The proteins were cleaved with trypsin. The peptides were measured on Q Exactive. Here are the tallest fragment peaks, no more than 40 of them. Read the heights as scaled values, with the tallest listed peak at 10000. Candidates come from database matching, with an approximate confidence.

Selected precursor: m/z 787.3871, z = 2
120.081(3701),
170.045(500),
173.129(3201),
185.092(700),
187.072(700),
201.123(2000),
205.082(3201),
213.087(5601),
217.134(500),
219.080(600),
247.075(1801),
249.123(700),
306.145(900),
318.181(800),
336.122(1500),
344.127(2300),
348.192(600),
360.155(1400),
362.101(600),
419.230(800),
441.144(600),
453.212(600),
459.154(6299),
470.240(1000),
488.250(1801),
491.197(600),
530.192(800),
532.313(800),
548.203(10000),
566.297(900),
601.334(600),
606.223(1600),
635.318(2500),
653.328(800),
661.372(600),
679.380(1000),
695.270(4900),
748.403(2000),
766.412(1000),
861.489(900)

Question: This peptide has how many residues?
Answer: 14 residues long.

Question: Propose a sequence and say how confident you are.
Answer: SIFTGFLLFPDMDA (99%)

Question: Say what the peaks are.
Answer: [(120.08, "imm(F)"), (173.13, "a2"), (185.09, "int PD-CO"), (187.07, "y2-H2O"), (201.12, "b2"), (205.08, "y2"), (213.09, "int PD"), (219.08, "int DM-CO"), (247.08, "int DM"), (249.12, "int FT"), (306.15, "int FTG"), (318.18, "int GFL"), (336.12, "y3"), (344.13, "int PDM"), (348.19, "b3"), (360.16, "int FPD"), (362.10, "int DMD"), (419.23, "int IFTG"), (453.21, "int FTGF"), (459.15, "int PDMD"), (488.25, "b5-H2O"), (491.20, "int FPDM"), (530.19, "y5-H2O"), (548.20, "y5"), (635.32, "b6-H2O"), (653.33, "b6"), (695.27, "y6"), (748.40, "b7-H2O"), (766.41, "b7"), (861.49, "b8-H2O")]

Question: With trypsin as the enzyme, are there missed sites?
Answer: There are none.

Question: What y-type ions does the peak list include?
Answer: y2, y3, y5 and y6.

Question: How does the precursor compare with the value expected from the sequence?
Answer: The expected m/z is 787.3840, making the error +4.0 ppm.

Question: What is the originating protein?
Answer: Complement C1q subcomponent subunit B (C1qb, P14106), residues 240 to 253; the same sequence is also encoded elsewhere (other genes: 1).